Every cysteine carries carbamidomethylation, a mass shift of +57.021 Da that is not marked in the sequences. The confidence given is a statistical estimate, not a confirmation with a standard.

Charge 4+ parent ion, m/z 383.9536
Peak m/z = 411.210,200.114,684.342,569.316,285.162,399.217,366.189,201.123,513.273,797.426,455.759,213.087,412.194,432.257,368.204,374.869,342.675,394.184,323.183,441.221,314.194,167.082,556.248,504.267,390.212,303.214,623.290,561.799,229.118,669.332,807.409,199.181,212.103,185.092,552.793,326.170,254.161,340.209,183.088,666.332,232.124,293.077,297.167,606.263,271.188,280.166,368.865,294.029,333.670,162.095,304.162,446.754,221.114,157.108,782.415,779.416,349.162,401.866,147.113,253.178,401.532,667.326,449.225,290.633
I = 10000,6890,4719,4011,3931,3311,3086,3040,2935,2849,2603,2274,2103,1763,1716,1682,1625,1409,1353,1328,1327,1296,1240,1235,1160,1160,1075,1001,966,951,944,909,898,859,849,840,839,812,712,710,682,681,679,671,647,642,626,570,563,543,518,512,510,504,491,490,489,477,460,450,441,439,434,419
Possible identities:
- (+43.01)-RPNPDILDHERK: 75%
Neutral mass: 1531.785 Da
Fragment assignments: y1 = 147.11 | y2 = 303.21 | y3 = 432.26 | y4 = 569.32 | y4++ = 285.16 | y5 = 684.34 | y5++ = 342.68 | y6 = 797.43 | y6++ = 399.22 | y7++ = 455.76 | y8++ = 513.27 | y9++ = 561.80 | y9+++ = 374.87 | b1 = 200.11 | b2 = 297.17 | b3 = 411.21 | b5 = 623.29 | y5-H2O = 666.33 | y5-H2O++ = 333.67 | y6-H2O = 779.42 | y6-H2O++ = 390.21 | y7-H2O++ = 446.75 | y8-H2O++ = 504.27 | y9-H2O++ = 552.79 | b3-NH3 = 394.18 | b5-NH3 = 606.26 | int PD-CO = 185.09 | int DI-CO = 201.12 | int PN = 212.10 | int PD = 213.09 | int DI = 229.12 | int PDI = 326.17

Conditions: The study's record names Homo sapiens and Mus musculus. Recorded for this sample: genotype: JMJD5 catalytically dead mutant. Proteolytic enzyme: trypsin. Instrument = Orbitrap Fusion Lumos; fragmentation = HCD.